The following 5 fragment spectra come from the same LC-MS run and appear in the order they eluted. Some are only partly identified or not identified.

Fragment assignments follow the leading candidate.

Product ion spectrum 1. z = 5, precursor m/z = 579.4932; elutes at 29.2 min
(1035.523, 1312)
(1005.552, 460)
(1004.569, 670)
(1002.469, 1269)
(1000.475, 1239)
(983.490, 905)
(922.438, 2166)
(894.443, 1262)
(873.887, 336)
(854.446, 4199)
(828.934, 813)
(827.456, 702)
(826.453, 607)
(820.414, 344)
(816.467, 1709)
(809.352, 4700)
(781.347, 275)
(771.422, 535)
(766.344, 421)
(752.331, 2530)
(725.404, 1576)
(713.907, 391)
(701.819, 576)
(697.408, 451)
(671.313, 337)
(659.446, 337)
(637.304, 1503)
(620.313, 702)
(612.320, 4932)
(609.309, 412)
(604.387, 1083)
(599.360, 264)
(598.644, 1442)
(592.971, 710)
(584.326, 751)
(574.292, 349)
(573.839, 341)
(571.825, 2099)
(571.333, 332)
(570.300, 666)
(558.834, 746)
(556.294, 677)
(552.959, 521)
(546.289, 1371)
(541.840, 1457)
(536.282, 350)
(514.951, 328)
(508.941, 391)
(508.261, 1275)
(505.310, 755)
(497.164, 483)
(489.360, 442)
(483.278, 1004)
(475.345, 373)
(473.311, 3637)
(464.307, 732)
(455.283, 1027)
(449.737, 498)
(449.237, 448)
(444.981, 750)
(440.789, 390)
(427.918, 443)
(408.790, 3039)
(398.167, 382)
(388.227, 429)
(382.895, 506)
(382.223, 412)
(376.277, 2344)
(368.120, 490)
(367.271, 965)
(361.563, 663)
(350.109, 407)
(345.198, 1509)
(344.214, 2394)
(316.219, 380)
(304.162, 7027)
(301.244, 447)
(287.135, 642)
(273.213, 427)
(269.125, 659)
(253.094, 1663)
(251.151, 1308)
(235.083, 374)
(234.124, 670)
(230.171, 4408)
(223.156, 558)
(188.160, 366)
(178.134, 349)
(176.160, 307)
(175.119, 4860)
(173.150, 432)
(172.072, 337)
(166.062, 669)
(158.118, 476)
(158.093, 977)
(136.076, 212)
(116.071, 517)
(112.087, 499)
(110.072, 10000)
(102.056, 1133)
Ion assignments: 102.056: E immonium, 110.072: H immonium, 136.076: Y immonium, 230.171: intact tag, 345.198: b(1)+, 367.271: y(2)++, 368.120: HDD internal, 376.277: y(1)+, 382.895: y(5)+++, 408.790: y(3)-CH4SO++, 440.789: y(3)++, 473.311: y(4)-CH4SO++, 497.164: HDDE internal, 505.310: y(4)++, 508.261: b(2)+, 541.840: y(5)-CH4SO++, 573.839: y(5)++, 574.292: y(10)+++, 609.309: a(3)+, 637.304: b(3)+, 701.819: b(10)++, 752.331: b(4)+, 766.344: b(11)++, 809.352: b(5)+, 873.887: b(13)++, 894.443: a(6)+, 922.438: b(6)+, 1035.523: b(7)+
Assignment: (+229.16)-DYEDGILHDDETNHEM(+15.99)K(+229.16)K(+229.16) via the M+1 peak [99%]
Cleavages seen: 15 of 17 | Measured neutral mass: 2892.430 Da (M+1 peak)

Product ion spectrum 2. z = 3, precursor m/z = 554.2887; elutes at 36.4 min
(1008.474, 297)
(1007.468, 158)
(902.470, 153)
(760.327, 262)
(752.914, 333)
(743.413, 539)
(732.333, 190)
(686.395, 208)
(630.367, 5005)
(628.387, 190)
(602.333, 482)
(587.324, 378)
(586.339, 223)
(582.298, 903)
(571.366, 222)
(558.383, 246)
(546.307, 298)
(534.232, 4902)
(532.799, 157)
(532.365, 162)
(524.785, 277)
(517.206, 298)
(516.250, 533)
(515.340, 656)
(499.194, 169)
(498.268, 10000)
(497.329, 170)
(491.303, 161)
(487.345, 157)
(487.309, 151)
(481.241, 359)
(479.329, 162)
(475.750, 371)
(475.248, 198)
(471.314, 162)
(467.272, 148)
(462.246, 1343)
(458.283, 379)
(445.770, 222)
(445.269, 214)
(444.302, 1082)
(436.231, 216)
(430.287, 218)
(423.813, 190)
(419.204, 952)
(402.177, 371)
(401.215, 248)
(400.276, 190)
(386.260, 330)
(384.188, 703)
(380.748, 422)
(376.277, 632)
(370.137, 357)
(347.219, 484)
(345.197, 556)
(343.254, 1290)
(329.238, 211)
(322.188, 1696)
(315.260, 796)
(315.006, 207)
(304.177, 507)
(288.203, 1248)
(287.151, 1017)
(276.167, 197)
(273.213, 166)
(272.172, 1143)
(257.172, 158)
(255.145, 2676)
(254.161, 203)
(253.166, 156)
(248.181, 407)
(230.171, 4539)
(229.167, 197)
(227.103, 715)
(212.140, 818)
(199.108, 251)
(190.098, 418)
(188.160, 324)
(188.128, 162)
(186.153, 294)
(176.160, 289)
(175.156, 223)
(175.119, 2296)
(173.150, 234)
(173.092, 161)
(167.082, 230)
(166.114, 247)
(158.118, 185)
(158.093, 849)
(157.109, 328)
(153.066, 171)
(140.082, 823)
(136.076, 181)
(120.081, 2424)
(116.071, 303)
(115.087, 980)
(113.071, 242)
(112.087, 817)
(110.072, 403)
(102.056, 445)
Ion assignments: -
Assignment: no peptide assigned
Measured neutral mass: 1659.844 Da

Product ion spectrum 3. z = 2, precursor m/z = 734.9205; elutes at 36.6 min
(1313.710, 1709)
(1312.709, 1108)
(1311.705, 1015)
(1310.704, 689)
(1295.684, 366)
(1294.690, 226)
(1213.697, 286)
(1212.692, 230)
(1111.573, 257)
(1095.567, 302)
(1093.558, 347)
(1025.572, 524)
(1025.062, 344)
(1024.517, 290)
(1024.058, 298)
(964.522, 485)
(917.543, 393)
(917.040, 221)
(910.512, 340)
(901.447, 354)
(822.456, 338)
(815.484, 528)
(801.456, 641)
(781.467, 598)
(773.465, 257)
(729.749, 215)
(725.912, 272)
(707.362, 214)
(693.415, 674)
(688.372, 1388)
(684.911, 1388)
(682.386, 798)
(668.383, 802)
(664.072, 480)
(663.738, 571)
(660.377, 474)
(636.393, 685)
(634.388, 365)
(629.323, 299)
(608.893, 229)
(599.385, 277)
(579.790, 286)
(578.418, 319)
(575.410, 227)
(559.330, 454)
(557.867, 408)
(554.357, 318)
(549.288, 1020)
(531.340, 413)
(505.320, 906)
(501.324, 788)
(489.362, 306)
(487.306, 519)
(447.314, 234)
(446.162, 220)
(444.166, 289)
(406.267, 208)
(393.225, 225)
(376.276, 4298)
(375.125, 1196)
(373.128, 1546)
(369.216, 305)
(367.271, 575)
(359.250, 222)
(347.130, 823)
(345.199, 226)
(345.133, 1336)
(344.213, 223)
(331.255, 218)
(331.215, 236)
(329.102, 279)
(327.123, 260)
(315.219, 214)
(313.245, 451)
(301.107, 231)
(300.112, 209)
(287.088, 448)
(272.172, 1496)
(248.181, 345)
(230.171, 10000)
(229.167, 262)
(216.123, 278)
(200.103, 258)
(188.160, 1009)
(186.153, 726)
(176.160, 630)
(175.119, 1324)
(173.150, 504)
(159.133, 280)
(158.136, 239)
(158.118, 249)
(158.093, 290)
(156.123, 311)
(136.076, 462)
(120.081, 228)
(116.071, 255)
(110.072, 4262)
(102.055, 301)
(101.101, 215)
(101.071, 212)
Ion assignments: 102.055: E immonium, 136.076: Y immonium, 230.171: intact tag, 331.215: b(1)+, 359.250: y(1)-NH3+, 376.276: y(1)+, 487.306: y(2)-H2O+, 505.320: y(2)+, 531.340: a(2)+, 559.330: b(2)+, 660.377: a(3)+, 668.383: y(3)+, 688.372: b(3)+, 725.912: precursor-H2O++, 773.465: a(4)+, 781.467: y(4)+, 801.456: b(4)+, 910.512: y(5)+, 964.522: b(5)+, 1093.558: b(6)+
Assignment: (+229.16)-TK(+100.02)ELYEK(+229.16) [90%]
Cleavages seen: 6 of 6 | Measured neutral mass: 1467.826 Da

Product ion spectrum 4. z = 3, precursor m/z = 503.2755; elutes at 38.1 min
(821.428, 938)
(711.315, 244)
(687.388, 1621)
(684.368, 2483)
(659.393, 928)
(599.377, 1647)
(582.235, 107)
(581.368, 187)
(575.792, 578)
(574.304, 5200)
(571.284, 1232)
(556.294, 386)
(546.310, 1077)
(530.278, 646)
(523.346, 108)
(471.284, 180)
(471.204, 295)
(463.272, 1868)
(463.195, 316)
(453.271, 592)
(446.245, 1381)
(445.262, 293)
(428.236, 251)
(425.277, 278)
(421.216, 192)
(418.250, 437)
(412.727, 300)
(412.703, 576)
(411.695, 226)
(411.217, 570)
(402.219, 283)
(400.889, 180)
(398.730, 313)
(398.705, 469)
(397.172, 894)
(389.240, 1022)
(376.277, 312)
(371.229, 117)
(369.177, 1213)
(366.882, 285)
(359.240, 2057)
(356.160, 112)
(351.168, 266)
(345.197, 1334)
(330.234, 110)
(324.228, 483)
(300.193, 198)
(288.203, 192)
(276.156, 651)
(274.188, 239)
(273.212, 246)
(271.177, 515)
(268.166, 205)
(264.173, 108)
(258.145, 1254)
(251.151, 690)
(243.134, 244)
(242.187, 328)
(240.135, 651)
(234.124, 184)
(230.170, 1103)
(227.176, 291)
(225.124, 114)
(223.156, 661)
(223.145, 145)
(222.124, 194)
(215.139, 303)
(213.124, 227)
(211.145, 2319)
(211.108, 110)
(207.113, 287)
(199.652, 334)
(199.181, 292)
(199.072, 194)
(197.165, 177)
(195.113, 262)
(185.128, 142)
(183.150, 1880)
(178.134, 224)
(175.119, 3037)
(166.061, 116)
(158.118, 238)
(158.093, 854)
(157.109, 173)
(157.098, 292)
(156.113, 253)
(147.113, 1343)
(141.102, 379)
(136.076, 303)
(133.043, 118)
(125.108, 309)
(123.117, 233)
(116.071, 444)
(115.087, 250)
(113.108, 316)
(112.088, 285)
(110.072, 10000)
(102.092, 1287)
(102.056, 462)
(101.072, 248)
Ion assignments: 101.072: Q immonium, 110.072: H immonium, 112.088: R-NH3 immonium, 157.109: y(1)-H2O+, 158.093: y(1)-NH3+, 175.119: y(1)+, 185.128: AL internal, 223.156: LH-CO internal, 230.170: intact tag, 251.151: LH internal, 271.177: y(2)-NH3+, 288.203: y(2)+, 345.197: b(1)+, 359.240: y(3)+, 397.172: LDD(-18.01)A internal, 411.217: y(7)++, 412.727: b(5)++, 418.250: a(2)+, 428.236: b(2)-H2O+, 446.245: b(2)+, 463.195: HLDD(-18.01) internal, 546.310: a(3)+, 556.294: b(3)-H2O+, 571.284: y(5)+, 574.304: b(3)+, 659.393: a(4)+, 684.368: y(6)+, 687.388: b(4)+, 821.428: y(7)+
Assignment: (+229.16)-DTQLHLDD(-18.01)ALR [45%]; alternatively (+229.16)-DTQLHLD(-18.01)DALR [40%]
The peaks do not settle the modification site.
Measured neutral mass: 1506.805 Da

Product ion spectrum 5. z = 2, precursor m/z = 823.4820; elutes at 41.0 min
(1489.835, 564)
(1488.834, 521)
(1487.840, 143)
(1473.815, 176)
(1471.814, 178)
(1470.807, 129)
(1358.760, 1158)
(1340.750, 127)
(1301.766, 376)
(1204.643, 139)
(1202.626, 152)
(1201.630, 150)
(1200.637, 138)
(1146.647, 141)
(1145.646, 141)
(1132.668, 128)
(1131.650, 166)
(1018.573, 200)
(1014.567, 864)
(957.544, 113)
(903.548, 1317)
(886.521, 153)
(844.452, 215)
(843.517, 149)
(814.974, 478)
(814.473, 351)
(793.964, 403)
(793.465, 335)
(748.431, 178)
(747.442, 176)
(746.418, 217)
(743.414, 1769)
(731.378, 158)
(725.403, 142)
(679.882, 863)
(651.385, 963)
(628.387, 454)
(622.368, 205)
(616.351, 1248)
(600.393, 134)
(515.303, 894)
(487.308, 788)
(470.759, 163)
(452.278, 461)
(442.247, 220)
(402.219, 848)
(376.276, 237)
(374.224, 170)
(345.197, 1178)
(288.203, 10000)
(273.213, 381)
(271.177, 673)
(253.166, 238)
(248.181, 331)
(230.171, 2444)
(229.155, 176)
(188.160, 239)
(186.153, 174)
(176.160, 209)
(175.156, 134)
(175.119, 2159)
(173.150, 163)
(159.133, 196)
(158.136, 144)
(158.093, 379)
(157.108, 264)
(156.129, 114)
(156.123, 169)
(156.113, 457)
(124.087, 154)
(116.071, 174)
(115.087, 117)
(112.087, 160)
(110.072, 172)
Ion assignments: 112.087: R-NH3 immonium, 157.108: y(1)-H2O+, 158.093: y(1)-NH3+, 175.119: y(1)+, 230.171: intact tag, 271.177: y(2)-NH3+, 288.203: y(2)+, 345.197: b(1)+, 374.224: a(2)+, 402.219: b(2)+, 452.278: y(5)++, 487.308: a(3)+, 515.303: b(3)+, 600.393: a(4)+, 616.351: DK(+229.16)E(+14.02) internal, 622.368: b(7)++, 628.387: b(4)+, 651.385: y(9)++, 679.882: b(8)++, 725.403: b(5)-H2O+, 731.378: DK(+229.16)E(+14.02)D internal, 743.414: b(5)+, 814.473: precursor-H2O++, 814.974: precursor-NH3++, 886.521: y(5)-NH3+, 903.548: y(5)+, 1018.573: y(6)+, 1131.650: y(7)+, 1301.766: y(9)+, 1340.750: b(8)-H2O+, 1358.760: b(8)+
Assignment: (+229.16)-DGIIDK(+229.16)E(+14.02)DLR [85%]
Cleavages seen: 8 of 9 | Measured neutral mass: 1644.949 Da

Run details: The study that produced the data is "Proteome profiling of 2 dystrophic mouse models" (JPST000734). organism=Mus musculus. Recorded for this sample: strain: C57BL/6 background; material: tibialis anterior muscle; health: mixed: healthy and Duchenne muscular dystrophy models; multiplexed genotypes: wild type, mdx, mdx52 (3 mice each); fraction: IEF fraction 37. Proteins were digested with trypsin. Fragment spectra were generated by HCD and measured on Q Exactive.